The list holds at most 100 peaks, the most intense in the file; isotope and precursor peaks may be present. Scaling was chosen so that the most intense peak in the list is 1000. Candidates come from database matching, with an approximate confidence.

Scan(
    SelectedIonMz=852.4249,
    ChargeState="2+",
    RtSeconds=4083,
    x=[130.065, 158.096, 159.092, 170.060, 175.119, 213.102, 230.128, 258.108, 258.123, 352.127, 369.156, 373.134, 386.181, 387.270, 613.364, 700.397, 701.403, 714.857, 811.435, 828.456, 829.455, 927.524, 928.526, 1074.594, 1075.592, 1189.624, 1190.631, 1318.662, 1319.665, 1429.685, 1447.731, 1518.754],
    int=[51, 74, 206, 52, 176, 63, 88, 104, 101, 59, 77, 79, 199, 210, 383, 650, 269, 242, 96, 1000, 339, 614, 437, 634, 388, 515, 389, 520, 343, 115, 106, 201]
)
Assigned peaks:
* 175.119 = y1
* 387.270 = y3
* 613.364 = y5
* 700.397 = y6
* 828.456 = y7
* 927.524 = y8
* 1074.594 = y9
* 1189.624 = y10
* 1318.662 = y11
* 258.123 = b2
* 386.181 = b3
* 811.435 = y7-NH3
* 1429.685 = y12-NH3
* 714.857 = y12-H2O++
* 369.156 = b3-NH3
* 230.128 = a2
* 258.108 = int. QE
* 373.134 = int. QED
* 159.092 = imm W
* 701.403 = y6 13C
* 829.455 = y7 13C
* 928.526 = y8 13C
* 1075.592 = y9 13C
* 1190.631 = y10 13C
* 1319.665 = y11 13C
Top candidate: WAQEDFVQSPELVR 0.99
Modified residues: none
Molecular formula: C77H114N20O24
Mass error: +2.2 ppm
Cleavages seen: 10 of 13
Protein: Ryanodine receptor 1 (Ryr1, E9PZQ0)
Protein positions: 2106-2119
Precursor neutral mass: 1702.835 Da

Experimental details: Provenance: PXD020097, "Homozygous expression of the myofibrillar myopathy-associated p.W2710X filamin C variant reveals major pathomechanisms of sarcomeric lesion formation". The biological source of the sample is Mus musculus. Laser microdissection of type I and II soleus fiber sarcoplasm; formic acid lysis, reduction/alkylation, tryptic digestion; ~200 ng peptides on UltiMate 3000 nano LC coupled to Q Exactive, label-free DDA; Mascot search, spectral counting. Sample conditions: material: soleus muscle fiber sarcoplasm, laser-microdissected; extract: tryptic digest. Proteolysis: trypsin. Instrument: Q Exactive.